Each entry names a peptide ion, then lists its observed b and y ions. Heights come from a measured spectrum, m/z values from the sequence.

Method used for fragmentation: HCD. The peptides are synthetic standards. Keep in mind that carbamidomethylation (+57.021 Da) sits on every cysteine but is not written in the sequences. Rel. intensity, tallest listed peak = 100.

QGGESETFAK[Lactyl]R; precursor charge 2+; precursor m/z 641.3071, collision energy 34
{175.119, 63%} y1
{186.087, 11%} b2
{243.109, 4%} b3
{375.235, 25%} y2
{446.272, 44%} y3
{593.341, 57%} y4
{694.388, 95%} y5
{823.431, 42%} y6
{910.463, 100%} y7
{1039.505, 15%} y8
{1096.527, 33%} y9
{1153.548, 36%} y10

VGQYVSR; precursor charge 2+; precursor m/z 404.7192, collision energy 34
{157.097, 24%} b2
{175.119, 77%} y1
{262.151, 19%} y2
{285.156, 10%} b3
{524.283, 100%} y4
{634.320, 12%} b6
{652.341, 71%} y5

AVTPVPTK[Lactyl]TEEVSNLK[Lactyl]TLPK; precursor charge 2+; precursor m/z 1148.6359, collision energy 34
{147.113, 15%} y1
{171.113, 66%} b2
{244.166, 100%} y2
{272.160, 36%} b3
{357.250, 18%} y3
{369.213, 15%} b4
{458.297, 15%} y4
{658.413, 19%} y5
{771.497, 7%} y6
{885.540, 9%} y7
{972.572, 32%} y8
{1071.641, 19%} y9
{1329.726, 26%} y11
{1430.774, 30%} y12
{1828.990, 26%} y15

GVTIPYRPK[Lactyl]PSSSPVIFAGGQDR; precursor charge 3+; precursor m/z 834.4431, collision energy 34
{157.097, 10%} b2
{175.119, 16%} y1
{258.145, 30%} b3
{290.146, 1%} y2
{371.229, 2%} b4
{475.226, 3%} y4
{532.247, 18%} y5
{603.284, 19%} y6
{750.353, 30%} y7
{787.446, 5%} b7
{863.437, 21%} y8
{935.992, 2%} y17²⁺
{962.505, 6%} y9
{1017.524, 5%} y18²⁺
{1042.562, 2%} b20²⁺
{1059.558, 22%} y10
{1066.050, 100%} y19²⁺
{1084.615, 6%} b9
{1122.592, 4%} y20²⁺
{1146.590, 3%} y11
{1173.116, 10%} y21²⁺
{1233.622, 3%} y12
{1320.654, 2%} y13
{1355.732, 2%} b12
{1417.707, 7%} y14
{1442.764, 6%} b13
{1638.885, 2%} b15
{1714.876, 4%} y16

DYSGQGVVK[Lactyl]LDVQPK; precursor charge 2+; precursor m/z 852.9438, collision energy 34
{147.113, 11%} y1
{244.166, 99%} y2
{279.098, 44%} b2
{366.130, 19%} b3
{372.224, 20%} y3
{423.151, 3%} b4
{450.263, 3%} y7²⁺
{471.293, 35%} y4
{499.798, 4%} y8²⁺
{551.210, 5%} b5
{586.320, 50%} y5
{608.231, 14%} b6
{670.383, 3%} y12²⁺
{699.404, 50%} y6
{707.299, 6%} b7
{806.368, 3%} b8
{899.520, 65%} y7
{998.588, 100%} y8
{1097.656, 21%} y9
{1154.678, 69%} y10
{1282.737, 4%} y11
{1339.758, 10%} y12
{1426.790, 6%} y13

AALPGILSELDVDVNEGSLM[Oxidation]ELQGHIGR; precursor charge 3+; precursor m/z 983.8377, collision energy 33
{143.081, 22%} b2
{175.119, 100%} y1
{232.140, 72%} y2
{256.166, 33%} b3
{345.224, 32%} y3
{353.218, 22%} b4
{410.240, 45%} b5
{523.324, 25%} b6
{539.305, 66%} y5
{657.335, 15%} y12²⁺
{667.363, 51%} y6
{780.448, 54%} y7
{909.490, 38%} y8
{935.460, 20%} y17²⁺
{1056.526, 24%} y9
{1157.553, 27%} y21²⁺
{1214.095, 21%} y22²⁺
{1256.642, 19%} y11
{1313.663, 65%} y12
{1347.674, 16%} y25²⁺
{1442.706, 15%} y13
{1556.749, 37%} y14
{1655.817, 30%} y15
{1770.844, 18%} y16

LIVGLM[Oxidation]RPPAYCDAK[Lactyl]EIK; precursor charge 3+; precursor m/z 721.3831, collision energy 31
{147.113, 47%} y1
{227.175, 100%} b2
{260.197, 34%} y2
{295.181, 1%} y4²⁺
{326.244, 2%} b3
{383.265, 2%} b4
{389.239, 6%} y3
{549.760, 4%} y8²⁺
{589.356, 13%} y4
{643.385, 6%} b6
{660.393, 29%} y5
{799.486, 3%} b7
{887.455, 14%} b15²⁺
{918.953, 22%} y15²⁺
{1169.551, 1%} y9

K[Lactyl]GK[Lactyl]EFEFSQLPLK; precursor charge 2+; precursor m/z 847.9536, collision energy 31
{147.113, 31%} y1
{258.145, 21%} b2
{260.197, 9%} y2
{357.250, 100%} y3
{458.261, 82%} b3
{470.334, 17%} y4
{481.271, 2%} y8²⁺
{549.261, 6%} b8²⁺
{587.304, 19%} b4
{598.392, 2%} y5
{734.372, 15%} b5
{832.493, 19%} y7
{863.415, 8%} b6
{961.535, 20%} y8
{1010.483, 8%} b7
{1097.515, 2%} b8
{1108.604, 42%} y9
{1225.573, 8%} b9
{1237.646, 25%} y10
{1435.710, 1%} b11
{1437.762, 6%} y11
{1494.784, 10%} y12
{1548.794, 1%} b12

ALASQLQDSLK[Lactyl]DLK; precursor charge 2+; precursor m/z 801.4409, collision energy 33
{147.113, 22%} y1
{185.128, 93%} b2
{256.166, 43%} b3
{260.197, 32%} y2
{343.198, 10%} b4
{375.224, 35%} y3
{471.256, 12%} b5
{509.774, 2%} y8²⁺
{566.316, 7%} y9²⁺
{575.340, 47%} y4
{584.340, 9%} b6
{688.424, 16%} y5
{775.456, 49%} y6
{827.426, 2%} b8
{890.483, 82%} y7
{914.458, 48%} b9
{1018.542, 78%} y8
{1131.626, 100%} y9
{1259.684, 17%} y10
{1346.716, 42%} y11
{1417.753, 26%} y12

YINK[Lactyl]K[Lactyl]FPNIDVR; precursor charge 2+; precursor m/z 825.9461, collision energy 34
{175.119, 27%} y1
{274.187, 79%} y2
{277.155, 15%} b2
{389.214, 10%} y3
{391.198, 14%} b3
{502.298, 3%} y4
{591.314, 14%} b4
{616.341, 5%} y5
{630.851, 2%} y9²⁺
{713.394, 100%} y6
{791.430, 4%} b5
{860.462, 86%} y7
{938.498, 2%} b6
{1060.579, 64%} y8
{1260.695, 18%} y9
{1262.678, 3%} b9
{1374.738, 30%} y10

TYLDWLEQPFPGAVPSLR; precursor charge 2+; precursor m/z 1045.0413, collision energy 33
{175.119, 12%} y1
{265.118, 21%} b2
{288.203, 2%} y2
{375.235, 1%} y3
{378.202, 3%} b3
{472.288, 43%} y4
{493.229, 11%} b4
{571.356, 7%} y5
{642.393, 2%} y6
{679.309, 5%} b5
{699.415, 3%} y7
{792.393, 4%} b6
{796.468, 33%} y8
{921.435, 2%} b7
{943.536, 7%} y9
{1040.589, 100%} y10
{1168.647, 23%} y11
{1297.690, 33%} y12
{1410.774, 17%} y13
{1596.853, 4%} y14
{1711.880, 4%} y15

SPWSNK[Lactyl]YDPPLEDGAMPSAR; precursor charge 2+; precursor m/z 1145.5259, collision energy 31
{175.119, 33%} y1
{185.092, 9%} b2
{246.156, 6%} y2
{333.188, 5%} y3
{371.171, 28%} b3
{430.241, 50%} y4
{458.203, 18%} b4
{561.281, 9%} y5
{572.246, 21%} b5
{620.803, 5%} y12²⁺
{689.340, 21%} y7
{772.362, 24%} b6
{801.360, 1%} b13²⁺
{804.367, 13%} y8
{933.409, 8%} y9
{935.426, 14%} b7
{1046.494, 1%} y10
{1050.453, 33%} b8
{1102.010, 2%} y19²⁺
{1143.546, 9%} y11
{1240.599, 100%} y12
{1244.558, 5%} b10
{1355.626, 22%} y13
{1518.689, 5%} y14
{1601.712, 1%} b13
{1718.805, 1%} y15
{1729.770, 1%} b15
{1860.811, 1%} b16